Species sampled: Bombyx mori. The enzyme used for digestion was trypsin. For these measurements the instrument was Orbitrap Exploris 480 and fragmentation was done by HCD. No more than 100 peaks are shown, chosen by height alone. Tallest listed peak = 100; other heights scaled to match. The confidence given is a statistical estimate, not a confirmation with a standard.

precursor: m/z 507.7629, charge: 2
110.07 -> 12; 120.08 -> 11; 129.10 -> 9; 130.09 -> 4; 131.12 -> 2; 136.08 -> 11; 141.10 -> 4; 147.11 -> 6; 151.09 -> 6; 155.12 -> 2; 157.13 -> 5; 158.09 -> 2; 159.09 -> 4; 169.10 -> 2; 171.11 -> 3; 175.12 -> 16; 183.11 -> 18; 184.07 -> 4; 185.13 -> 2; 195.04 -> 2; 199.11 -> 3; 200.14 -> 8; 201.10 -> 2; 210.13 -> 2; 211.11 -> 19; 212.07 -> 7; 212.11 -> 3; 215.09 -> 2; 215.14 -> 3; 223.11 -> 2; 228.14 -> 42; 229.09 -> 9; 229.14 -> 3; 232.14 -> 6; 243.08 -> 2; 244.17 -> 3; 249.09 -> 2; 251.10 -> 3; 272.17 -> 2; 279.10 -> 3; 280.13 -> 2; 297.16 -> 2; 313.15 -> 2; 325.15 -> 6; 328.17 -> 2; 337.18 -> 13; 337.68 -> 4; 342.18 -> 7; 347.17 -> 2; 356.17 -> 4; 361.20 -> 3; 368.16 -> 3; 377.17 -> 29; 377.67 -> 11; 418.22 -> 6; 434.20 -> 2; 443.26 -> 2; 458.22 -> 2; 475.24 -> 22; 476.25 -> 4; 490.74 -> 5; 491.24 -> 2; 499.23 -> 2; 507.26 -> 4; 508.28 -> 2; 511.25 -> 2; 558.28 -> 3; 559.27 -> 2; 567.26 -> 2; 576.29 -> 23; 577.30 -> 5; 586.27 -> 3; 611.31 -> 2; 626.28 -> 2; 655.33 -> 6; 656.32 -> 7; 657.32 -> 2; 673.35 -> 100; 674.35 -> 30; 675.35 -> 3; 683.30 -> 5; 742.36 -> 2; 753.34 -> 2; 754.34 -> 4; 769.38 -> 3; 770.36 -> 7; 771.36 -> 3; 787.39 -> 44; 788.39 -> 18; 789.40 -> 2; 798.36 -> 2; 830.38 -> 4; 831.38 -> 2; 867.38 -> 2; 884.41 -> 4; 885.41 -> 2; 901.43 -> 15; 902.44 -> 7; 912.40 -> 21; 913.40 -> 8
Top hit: LNNPTGGWR
Certainty: 99%
Next best: nothing close
Molecular formula: C44H67N15O13; Calculated mass: 1013.5043 Da; Matched intensity: 63%; Backbone bonds with an ion: 8 of 8; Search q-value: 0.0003; Source protein: Large ribosomal subunit protein uL30 (RpL7, Q5UAT4); Protein positions: 234-242; Precursor neutral mass: 1013.511 Da
Peak annotations: 673.35: y6; 787.39: y7; 228.14: b2; 674.35: y6 iso1; 576.29: y5; 475.24: y4; 211.11: b2-NH3; 788.39: y7 iso1; 175.12: y1; 901.43: y8; 337.18: y6++; 229.09: NN internal; 200.14: a2; 902.44: y8 iso1; 342.18: b3; 770.36: y7-NH3; 656.32: y6-NH3; 655.33: y6-H2O; 325.15: b3-NH3; 418.22: y3; 577.30: y5 iso1; 476.25: y4 iso1; 884.41: y8-NH3; 159.09: W immonium; 337.68: y6++ iso1; 675.35: y6 iso2; 212.11: NP internal; 229.14: b2 iso1; 771.36: y7-NH3 iso1; 361.20: y2; 769.38: y7-H2O; 199.11: PT internal; 171.11: PT-CO internal; 558.28: y5-H2O; 158.09: y1-NH3; 458.22: y4-NH3; 210.13: b2-H2O; 201.10: NN-CO internal; 499.23: PTGGW internal; 789.40: y7 iso2; 328.17: y6-H2O++; 885.41: y8-NH3 iso1; 313.15: NPT internal